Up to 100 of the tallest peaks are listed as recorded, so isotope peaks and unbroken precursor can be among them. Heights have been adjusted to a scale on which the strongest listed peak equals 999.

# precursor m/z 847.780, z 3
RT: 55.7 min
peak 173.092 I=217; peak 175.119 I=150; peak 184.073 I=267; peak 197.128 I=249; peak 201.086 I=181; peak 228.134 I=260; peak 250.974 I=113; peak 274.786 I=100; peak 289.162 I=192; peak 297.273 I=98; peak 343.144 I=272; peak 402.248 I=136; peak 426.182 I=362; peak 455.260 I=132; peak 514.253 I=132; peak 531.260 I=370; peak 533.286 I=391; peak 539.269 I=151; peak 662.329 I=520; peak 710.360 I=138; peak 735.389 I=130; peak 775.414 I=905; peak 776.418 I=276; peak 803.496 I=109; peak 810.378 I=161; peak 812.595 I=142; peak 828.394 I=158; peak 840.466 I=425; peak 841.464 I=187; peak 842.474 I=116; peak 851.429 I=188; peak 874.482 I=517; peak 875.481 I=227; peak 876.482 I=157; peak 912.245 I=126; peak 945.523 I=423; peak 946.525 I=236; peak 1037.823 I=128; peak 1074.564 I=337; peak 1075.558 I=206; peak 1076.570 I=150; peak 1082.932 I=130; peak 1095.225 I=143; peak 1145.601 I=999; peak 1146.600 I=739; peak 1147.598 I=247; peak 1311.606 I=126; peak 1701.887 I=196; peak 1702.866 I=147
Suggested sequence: TALNMPVIPMNTIAEAVIEMINR (0.99)
Chemical formula: C110H189N29O33S3; Calculated monoisotopic mass: 2540.3165 Da; Share of listed intensity explained: 74%; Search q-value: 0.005; From protein: UDP-N-acetylglucosamine--peptide N-acetylglucosaminyltransferase 110 kDa subunit (OGT, O15294); Location: 770-792; Species: Homo sapiens; Measured neutral mass: 2540.318 Da; Stretches of unproven order: T1-A2, L3-M5, P6-I8, P9-I13
Identified fragments:
173.092,b2
175.119,y1
197.128,internal-PV
201.086,internal-AE
228.134,internal-LN
289.162,y2
343.144,internal-NMP
402.248,y3
531.260,b5
533.286,y4
662.329,y5
710.360,b7-17
775.414,y6
776.418,y6 13C
840.466,b8
841.464,b8 13C
842.474,b8 13C2
874.482,y7
875.481,y7 13C
876.482,y7 13C2
945.523,y8
946.525,y8 13C
1074.564,y9
1075.558,y9 13C
1076.570,y9 13C2
1145.601,y10
1146.600,y10 13C
1147.598,y10 13C2

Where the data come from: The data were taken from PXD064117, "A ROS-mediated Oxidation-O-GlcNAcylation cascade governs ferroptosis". The biological source of the sample is Homo sapiens. The sample: material: gel band of OGT protein; extract: SDS-PAGE in-gel trypsin digest. Protein cleavage by trypsin. The instrument was Orbitrap Fusion Lumos, and the fragmentation method was HCD.